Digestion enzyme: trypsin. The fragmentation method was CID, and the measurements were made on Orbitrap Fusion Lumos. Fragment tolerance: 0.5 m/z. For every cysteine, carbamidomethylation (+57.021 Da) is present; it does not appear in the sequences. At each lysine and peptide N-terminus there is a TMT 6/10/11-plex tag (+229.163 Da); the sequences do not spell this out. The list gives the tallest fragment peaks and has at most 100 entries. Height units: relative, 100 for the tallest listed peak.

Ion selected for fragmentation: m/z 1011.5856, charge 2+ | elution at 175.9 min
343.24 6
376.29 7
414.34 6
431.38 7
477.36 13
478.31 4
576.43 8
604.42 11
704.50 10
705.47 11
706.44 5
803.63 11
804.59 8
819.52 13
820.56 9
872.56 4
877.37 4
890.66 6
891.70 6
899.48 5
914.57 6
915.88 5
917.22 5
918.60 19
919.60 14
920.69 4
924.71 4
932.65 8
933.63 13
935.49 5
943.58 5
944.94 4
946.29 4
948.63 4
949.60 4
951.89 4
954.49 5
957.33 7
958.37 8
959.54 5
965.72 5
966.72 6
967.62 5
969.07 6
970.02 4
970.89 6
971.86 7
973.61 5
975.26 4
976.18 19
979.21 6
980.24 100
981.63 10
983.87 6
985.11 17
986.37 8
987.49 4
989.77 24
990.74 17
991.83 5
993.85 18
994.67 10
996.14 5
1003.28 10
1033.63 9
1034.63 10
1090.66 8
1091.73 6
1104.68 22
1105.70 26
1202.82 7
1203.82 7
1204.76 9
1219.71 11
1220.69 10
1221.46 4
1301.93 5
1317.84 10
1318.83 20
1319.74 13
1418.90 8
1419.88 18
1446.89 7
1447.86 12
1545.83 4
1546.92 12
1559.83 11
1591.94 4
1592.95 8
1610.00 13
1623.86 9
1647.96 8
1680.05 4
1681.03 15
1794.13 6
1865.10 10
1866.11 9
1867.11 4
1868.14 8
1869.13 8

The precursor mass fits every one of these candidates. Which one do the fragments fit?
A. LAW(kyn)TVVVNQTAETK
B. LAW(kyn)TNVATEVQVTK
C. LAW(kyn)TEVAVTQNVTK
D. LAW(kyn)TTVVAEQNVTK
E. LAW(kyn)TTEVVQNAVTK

Candidate B, LAW(kyn)TNVATEVQVTK. Number of matched b and y ions: 11 for A, 25 for B, 16 for C, 14 for D and 15 for E.

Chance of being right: 90%
Fragment assignments:
- b1, 343.24
- y1, 376.29
- b2, 414.34
- y2, 477.36
- y2 13C, 478.31
- y3 or a3, 576.43
- b3, 604.42
- y4, 704.50
- b4, 705.47
- b4 13C, 706.44
- y5, 803.63
- b5, 819.52
- a6, 890.66
- y6-H2O, 914.57
- b6, 918.60
- y6, 932.65
- y7, 1033.63
- b8, 1090.66
- b8 13C, 1091.73
- y8, 1104.68
- b9-NH3, 1202.82
- b9, 1219.71
- b9 13C, 1220.69
- y10, 1317.84
- b10, 1318.83
- b10 13C, 1319.74
- y11, 1418.90
- b11, 1446.89
- b12, 1545.83
- y12-NH3, 1591.94
- y13, 1680.05